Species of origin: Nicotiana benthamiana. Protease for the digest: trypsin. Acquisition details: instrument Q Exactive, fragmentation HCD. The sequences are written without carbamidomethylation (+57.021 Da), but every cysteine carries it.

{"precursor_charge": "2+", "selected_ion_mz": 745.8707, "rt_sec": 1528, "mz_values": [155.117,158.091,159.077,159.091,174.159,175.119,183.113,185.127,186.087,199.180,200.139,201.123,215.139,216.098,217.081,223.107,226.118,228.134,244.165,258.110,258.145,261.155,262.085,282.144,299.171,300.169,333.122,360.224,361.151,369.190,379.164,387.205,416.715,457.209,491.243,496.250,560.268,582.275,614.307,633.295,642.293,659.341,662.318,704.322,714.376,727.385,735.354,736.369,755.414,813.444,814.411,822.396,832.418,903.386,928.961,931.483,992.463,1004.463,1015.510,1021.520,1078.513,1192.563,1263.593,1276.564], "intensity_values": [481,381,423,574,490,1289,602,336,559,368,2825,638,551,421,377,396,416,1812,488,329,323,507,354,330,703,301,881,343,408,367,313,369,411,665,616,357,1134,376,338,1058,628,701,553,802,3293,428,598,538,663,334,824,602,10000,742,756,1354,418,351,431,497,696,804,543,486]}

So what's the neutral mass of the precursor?
1489.727 Da, which is the difference m/z − 1.00728 multiplied by 2.

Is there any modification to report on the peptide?
Yes, it is modified: oxidation on M5.

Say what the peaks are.
158.091,internal AN-28
185.127,internal IA
186.087,internal AN
200.139,a2
228.134,b2
262.085,internal NM(+15.99)
282.144,b3-17
299.171,b3
333.122,internal ANM(+15.99)
361.151,internal NM(+15.99)V
416.715,y7^2
457.209,internal PPFD
491.243,y4
496.250,b5-64
642.293,b6-17
735.354,y6
814.411,y7-18
832.418,y7
931.483,y8
1078.513,y9
1192.563,y10
1263.593,y11

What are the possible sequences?
NIANM(+15.99)VPPFDQTK
Estimated probability: 99%

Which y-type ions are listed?
y4, y6, y7, y8, y9, y10 and y11.

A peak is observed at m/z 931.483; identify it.
The peak at m/z 931.483 comes from y8, that is, the last 8 residues (VPPFDQTK), charge 1+.

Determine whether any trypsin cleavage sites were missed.
It has none.